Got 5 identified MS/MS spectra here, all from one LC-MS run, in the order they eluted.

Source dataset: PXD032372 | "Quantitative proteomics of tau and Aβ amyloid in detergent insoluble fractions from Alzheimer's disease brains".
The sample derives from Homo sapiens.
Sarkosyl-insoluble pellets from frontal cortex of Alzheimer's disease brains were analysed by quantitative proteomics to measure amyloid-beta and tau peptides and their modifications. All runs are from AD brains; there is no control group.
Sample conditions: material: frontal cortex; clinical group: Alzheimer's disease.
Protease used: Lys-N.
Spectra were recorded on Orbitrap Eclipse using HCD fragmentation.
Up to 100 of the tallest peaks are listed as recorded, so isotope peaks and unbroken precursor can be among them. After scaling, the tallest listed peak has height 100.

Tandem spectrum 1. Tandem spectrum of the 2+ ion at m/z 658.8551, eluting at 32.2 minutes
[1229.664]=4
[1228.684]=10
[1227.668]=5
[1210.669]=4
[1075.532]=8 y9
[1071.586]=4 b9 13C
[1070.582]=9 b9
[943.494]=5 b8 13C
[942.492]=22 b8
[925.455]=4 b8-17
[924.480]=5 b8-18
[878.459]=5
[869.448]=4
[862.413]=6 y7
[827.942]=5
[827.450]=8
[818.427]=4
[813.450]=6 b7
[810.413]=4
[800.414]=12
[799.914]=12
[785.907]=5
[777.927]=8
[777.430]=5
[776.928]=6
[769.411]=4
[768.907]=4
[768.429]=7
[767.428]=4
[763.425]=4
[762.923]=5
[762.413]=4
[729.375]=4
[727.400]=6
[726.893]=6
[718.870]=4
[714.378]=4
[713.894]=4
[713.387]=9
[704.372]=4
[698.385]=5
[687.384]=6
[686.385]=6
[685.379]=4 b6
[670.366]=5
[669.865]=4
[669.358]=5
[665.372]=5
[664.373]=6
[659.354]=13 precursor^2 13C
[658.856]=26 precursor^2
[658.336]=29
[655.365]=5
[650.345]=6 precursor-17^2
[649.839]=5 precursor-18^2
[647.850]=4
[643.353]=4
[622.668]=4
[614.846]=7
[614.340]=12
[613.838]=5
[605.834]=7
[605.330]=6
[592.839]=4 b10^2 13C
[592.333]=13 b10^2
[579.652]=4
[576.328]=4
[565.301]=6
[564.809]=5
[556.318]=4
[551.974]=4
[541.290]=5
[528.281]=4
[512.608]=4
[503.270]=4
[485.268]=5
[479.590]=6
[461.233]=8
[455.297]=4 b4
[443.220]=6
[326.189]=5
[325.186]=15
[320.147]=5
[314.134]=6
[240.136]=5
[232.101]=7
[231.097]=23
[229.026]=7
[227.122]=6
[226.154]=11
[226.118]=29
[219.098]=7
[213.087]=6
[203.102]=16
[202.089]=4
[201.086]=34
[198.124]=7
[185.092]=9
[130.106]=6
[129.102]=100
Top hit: KLNVTEQEKID, strong, 90%
Monoisotopic mass: 1315.6983 Da | Neutral mass: 1315.696 Da

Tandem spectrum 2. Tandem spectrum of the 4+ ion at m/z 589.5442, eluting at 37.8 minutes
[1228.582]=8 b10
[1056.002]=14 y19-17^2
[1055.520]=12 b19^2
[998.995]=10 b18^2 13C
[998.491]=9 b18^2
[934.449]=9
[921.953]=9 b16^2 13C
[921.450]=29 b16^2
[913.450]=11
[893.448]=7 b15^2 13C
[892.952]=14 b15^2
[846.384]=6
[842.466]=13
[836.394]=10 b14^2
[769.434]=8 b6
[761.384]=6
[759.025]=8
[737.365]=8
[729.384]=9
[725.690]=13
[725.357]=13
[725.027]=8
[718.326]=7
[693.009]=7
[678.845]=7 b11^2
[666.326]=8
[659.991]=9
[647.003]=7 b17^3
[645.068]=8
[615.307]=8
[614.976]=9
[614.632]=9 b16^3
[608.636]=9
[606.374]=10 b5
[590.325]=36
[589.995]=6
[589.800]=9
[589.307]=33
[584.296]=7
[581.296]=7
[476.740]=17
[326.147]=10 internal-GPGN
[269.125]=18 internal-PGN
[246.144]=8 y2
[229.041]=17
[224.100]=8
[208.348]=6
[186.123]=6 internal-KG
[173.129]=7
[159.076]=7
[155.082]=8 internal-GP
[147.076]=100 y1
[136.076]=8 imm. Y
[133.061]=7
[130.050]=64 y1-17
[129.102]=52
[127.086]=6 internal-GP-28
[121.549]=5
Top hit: KVLQHYQESDKGEELGPGNVQ, very strong, 99%
Monoisotopic mass: 2354.1503 Da | Neutral mass: 2354.148 Da

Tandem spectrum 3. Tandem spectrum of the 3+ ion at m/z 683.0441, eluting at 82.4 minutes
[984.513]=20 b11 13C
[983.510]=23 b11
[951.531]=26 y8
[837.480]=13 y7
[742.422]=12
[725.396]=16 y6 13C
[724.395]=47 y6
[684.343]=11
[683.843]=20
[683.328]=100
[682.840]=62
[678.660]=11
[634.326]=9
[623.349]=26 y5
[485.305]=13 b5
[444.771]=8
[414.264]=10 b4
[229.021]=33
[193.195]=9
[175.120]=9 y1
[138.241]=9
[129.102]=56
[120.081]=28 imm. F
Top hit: KSVVAPATDGGLNLTSTFLR, strong, 90%
Monoisotopic mass: 2046.1110 Da | Neutral mass: 2046.110 Da

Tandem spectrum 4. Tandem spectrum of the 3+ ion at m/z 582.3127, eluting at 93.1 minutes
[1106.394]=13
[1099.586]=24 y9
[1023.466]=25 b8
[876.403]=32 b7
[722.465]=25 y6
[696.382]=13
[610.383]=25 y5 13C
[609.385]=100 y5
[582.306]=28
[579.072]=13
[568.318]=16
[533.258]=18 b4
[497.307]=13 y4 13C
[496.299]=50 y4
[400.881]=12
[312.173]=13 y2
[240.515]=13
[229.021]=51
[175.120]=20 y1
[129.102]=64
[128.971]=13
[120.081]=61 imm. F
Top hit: KC[Carbamidomethyl]PFIDDFILALHR, very strong, 99%
Monoisotopic mass: 1743.9130 Da | Neutral mass: 1743.916 Da

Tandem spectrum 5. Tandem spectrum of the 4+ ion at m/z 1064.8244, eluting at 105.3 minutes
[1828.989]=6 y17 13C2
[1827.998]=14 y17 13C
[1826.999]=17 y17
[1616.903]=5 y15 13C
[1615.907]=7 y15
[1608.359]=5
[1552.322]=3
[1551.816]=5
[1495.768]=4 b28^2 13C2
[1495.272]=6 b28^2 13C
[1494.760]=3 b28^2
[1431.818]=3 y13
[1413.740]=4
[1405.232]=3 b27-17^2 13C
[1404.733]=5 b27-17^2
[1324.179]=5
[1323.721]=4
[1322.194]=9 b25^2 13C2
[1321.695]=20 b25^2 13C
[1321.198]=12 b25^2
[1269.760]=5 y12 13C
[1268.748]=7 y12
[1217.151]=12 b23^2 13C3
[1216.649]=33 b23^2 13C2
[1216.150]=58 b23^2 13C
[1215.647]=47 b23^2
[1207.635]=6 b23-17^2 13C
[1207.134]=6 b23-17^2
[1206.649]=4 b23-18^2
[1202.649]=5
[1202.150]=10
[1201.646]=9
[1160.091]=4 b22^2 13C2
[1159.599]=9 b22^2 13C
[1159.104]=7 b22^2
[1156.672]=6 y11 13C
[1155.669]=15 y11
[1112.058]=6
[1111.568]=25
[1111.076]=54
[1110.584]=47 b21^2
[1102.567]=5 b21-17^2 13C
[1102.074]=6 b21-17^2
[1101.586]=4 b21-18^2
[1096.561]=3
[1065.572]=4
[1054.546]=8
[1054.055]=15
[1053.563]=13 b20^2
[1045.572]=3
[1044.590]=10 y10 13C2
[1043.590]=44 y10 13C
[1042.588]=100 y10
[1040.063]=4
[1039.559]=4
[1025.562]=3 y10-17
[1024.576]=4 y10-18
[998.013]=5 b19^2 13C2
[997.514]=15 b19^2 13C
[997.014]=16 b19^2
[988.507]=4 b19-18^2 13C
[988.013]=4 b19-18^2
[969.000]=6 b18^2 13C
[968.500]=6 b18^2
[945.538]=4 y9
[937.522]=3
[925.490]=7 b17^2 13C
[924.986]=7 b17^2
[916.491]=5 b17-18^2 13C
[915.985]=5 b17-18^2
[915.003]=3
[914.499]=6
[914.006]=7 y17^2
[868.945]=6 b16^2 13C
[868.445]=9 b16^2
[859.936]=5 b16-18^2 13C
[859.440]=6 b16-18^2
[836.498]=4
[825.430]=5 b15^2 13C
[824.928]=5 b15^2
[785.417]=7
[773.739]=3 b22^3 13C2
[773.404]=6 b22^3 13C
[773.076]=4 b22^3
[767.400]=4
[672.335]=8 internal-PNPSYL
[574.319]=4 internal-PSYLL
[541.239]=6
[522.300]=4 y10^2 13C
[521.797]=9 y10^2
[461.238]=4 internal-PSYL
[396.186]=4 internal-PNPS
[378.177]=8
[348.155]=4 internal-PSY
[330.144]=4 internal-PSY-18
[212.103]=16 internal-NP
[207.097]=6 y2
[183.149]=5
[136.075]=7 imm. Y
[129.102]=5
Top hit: KLLEGEETRFSTSGLSISGLNPLPNPSYLLPPRILSATTS, strong, 90%
Monoisotopic mass: 4255.2740 Da | Neutral mass: 4255.268 Da